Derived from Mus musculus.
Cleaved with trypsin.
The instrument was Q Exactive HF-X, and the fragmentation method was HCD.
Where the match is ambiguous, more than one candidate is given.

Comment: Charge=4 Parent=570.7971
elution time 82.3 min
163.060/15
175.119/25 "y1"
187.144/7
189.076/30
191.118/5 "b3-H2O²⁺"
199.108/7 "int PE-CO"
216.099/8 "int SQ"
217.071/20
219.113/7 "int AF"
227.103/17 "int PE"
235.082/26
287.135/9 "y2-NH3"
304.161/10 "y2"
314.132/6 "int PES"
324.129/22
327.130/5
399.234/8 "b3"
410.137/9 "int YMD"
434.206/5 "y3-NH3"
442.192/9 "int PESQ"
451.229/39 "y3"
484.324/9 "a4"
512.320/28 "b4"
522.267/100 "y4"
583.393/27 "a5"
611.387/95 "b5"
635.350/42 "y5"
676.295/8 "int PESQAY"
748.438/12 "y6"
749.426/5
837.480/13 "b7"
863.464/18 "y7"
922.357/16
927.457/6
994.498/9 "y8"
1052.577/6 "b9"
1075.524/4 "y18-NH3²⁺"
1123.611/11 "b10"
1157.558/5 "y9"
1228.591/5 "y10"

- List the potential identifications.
  1) IRELVPESQAYMDLLAFER [high]

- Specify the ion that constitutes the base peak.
  m/z 522.267 is labelled y4, which refers to the last 4 residues (AFER), charge 1+.

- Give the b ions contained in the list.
  b3, b4, b5, b7, b9 and b10.